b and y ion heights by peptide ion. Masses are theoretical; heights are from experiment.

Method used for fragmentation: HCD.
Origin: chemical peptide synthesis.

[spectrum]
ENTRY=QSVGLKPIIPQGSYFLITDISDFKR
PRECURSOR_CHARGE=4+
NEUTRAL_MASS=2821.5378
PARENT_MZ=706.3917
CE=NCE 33
175.119 191 [y1], 216.098 51 [b2], 303.214 56 [y2], 326.674 33 [y5^2], 383.216 84 [y6^2], 412.255 27 [b8^2], 440.730 58 [y7^2], 450.282 167 [y3], 491.254 230 [y8^2], 547.796 181 [y9^2]
565.309 130 [y4], 604.338 127 [y10^2], 629.660 145 [y16^3], 652.341 519 [y5], 677.872 83 [y11^2], 759.404 54 [y12^2], 765.425 374 [y6], 808.446 56 [b15^2], 831.430 92 [y14^2], 880.452 428 [y7]
895.460 57 [y15^2], 936.588 96 [b9], 943.986 376 [y16^2], 981.500 999 [y8], 1094.584 465 [y9], 1207.668 265 [y10], 1354.737 95 [y11]

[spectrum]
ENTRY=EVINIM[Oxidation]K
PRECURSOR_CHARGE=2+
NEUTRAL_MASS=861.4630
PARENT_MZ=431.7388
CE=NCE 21
147.113 114 [y1], 229.118 156 [b2], 261.141 7 [y4^2], 294.148 201 [y2], 317.683 455 [y5^2], 342.202 11 [b3], 367.217 18 [y6^2], 407.232 222 [y3], 456.245 5 [b4], 521.275 999 [y4]
569.329 3 [b5], 634.359 612 [y5], 716.365 4 [b6], 733.428 17 [y6]

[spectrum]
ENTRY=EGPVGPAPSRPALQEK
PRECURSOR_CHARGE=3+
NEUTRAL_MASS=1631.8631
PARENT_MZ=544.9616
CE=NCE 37
147.113 179 [y1], 187.071 43 [b2], 276.155 127 [y2], 284.124 47 [b3], 404.214 33 [y3], 513.291 485 [y9^2], 517.298 27 [y4], 548.809 118 [y10^2], 588.335 18 [y5], 597.336 368 [y11^2]
625.846 999 [y12^2], 675.380 147 [y13^2], 685.388 79 [y6], 723.907 31 [y14^2], 841.489 13 [y7], 928.521 31 [y8], 1025.574 320 [y9], 1096.611 97 [y10], 1250.685 13 [y12]

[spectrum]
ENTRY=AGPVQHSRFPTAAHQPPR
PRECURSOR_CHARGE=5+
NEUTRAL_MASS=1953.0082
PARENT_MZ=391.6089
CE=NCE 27
129.066 232 [b2], 175.119 288 [y1], 185.116 57 [y3^2], 226.119 51 [b3], 249.145 27 [y4^2], 272.172 184 [y2], 317.675 143 [y5^2], 325.187 61 [b4], 353.193 100 [y6^2], 369.224 999 [y3]
453.246 120 [b5], 455.578 175 [y12^3], 486.585 31 [b14^3], 487.762 75 [y9^2], 497.283 336 [y4], 501.264 347 [y13^3], 539.283 101 [b10^2], 543.950 257 [y14^3], 561.296 188 [y10^2], 576.973 362 [y15^3]
589.807 60 [b11^2], 590.305 28 [b6], 625.325 309 [b12^2], 634.342 84 [y5], 660.844 49 [b13^2], 682.863 96 [y12^2], 705.379 38 [y6], 751.392 184 [y13^2], 1249.644 53 [b12]

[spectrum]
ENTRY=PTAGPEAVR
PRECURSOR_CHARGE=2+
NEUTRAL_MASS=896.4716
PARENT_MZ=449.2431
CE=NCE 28
175.119 68 [y1], 199.108 382 [b2], 270.145 91 [b3], 345.224 46 [y3], 571.320 189 [y5], 628.341 460 [y6], 699.378 999 [y7], 800.426 628 [y8]

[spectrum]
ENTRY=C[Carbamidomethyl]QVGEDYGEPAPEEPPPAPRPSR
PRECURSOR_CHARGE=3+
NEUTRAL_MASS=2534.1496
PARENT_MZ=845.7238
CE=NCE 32
175.119 71 [y1], 289.096 959 [b2], 306.682 28 [y5^2], 359.204 48 [y3], 388.165 273 [b3], 390.727 65 [y7^2], 439.254 151 [y8^2], 445.186 33 [b4], 487.780 805 [y9^2], 552.301 72 [y10^2]
574.229 31 [b5], 612.358 27 [y5], 616.823 15 [y11^2], 665.349 358 [y12^2], 689.256 20 [b6], 700.868 47 [y13^2], 749.394 999 [y14^2], 780.448 36 [y7], 813.915 39 [y15^2], 842.426 354 [y16^2]
852.319 14 [b7], 877.500 34 [y8], 909.341 12 [b8], 923.958 560 [y17^2], 974.553 329 [y9], 981.471 269 [y18^2], 1038.383 16 [b9], 1045.993 96 [y19^2], 1074.503 848 [y20^2], 1103.596 23 [y10]
1124.037 594 [y21^2], 1232.638 10 [y11], 1329.691 21 [y12], 1497.781 18 [y14]

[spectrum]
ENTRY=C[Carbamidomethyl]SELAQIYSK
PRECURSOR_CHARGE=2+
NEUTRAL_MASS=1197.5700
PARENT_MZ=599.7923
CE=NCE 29
147.113 170 [y1], 234.145 377 [y2], 248.070 515 [b2], 377.113 646 [b3], 397.208 485 [y3], 490.197 129 [b4], 510.292 283 [y4], 561.234 56 [b5], 638.351 330 [y5], 689.292 104 [b6]
709.388 999 [y6], 802.376 61 [b7], 822.472 682 [y7], 951.515 720 [y8], 1038.547 341 [y9]

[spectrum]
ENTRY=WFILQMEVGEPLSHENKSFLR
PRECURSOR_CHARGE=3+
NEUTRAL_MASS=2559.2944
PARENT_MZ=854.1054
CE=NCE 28
175.119 78 [y1], 334.155 905 [b2], 447.239 450 [b3], 447.246 450 [y7^2], 522.303 77 [y4], 560.323 58 [b4], 664.359 379 [y11^2], 688.382 64 [b5], 728.881 59 [y12^2], 757.392 404 [y13^2]
806.926 318 [y14^2], 871.447 586 [y15^2], 893.484 51 [y7], 936.967 931 [y16^2], 1000.997 652 [y17^2], 1057.539 999 [y18^2], 1114.081 757 [y19^2], 1187.615 94 [y20^2], 1327.712 218 [y11]

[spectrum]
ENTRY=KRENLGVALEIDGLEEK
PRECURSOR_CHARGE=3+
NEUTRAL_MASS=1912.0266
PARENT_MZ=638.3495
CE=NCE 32
147.113 131 [y1], 264.648 21 [b4^2], 276.155 336 [y2], 285.203 35 [b2], 321.190 43 [b5^2], 345.669 14 [y6^2], 349.701 261 [b6^2], 399.235 658 [b7^2], 402.211 37 [y7^2], 405.198 306 [y3]
414.246 27 [b3], 434.754 793 [b8^2], 466.732 8 [y8^2], 491.296 342 [b9^2], 518.282 103 [y4], 523.274 39 [y9^2], 555.817 406 [b10^2], 558.793 6 [y10^2], 575.304 887 [y5], 641.373 177 [b5]
669.872 71 [b12^2], 690.330 999 [y6], 698.383 542 [b13^2], 698.394 542 [b6], 754.925 17 [b14^2], 797.463 494 [b7], 803.415 973 [y7], 819.446 16 [b15^2], 868.500 621 [b8], 883.968 6 [b16^2]
892.973 9 [y16^2], 932.457 939 [y8], 981.584 132 [b9], 1045.541 435 [y9], 1110.627 169 [b10], 1116.578 316 [y10], 1215.647 20 [y11], 1272.668 20 [y12], 1395.759 6 [b13]